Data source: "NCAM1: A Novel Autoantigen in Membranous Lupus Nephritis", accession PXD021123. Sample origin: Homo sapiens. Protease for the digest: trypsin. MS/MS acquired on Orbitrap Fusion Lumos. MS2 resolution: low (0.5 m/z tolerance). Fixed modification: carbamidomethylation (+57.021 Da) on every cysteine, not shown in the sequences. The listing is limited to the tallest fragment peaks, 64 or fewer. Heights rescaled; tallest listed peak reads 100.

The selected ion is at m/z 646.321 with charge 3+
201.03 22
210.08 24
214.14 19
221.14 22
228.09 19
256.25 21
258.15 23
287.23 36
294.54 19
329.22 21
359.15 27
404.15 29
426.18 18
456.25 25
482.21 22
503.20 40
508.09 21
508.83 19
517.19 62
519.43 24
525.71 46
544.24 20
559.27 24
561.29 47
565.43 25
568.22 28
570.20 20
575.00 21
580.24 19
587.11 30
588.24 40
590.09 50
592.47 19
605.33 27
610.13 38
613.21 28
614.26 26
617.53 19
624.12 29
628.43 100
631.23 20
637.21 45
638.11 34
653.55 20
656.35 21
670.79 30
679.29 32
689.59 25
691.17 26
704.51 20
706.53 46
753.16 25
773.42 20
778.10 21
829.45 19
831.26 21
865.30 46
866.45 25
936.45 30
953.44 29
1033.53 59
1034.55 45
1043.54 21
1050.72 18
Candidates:
- TSSESIISVPASSTSGSPSR (confident, 99%)
PTMs: none
Elemental formula: C78H133N23O34
Calculated mass: 1935.9385 Da
Bonds covered: 11 of 19
Measured neutral mass: 1935.941 Da
Ions assigned:
mz,ion
359.15,y3
503.20,y5
590.09,y6
691.17,y7
865.30,y9
936.45,y10
1033.53,y11
517.19,y11++
610.13,y13++
831.26,y17++
605.33,b6
580.24,b12++
624.12,b13++
258.15,b3-H2O
866.45,y9 isotope
1034.55,y11 isotope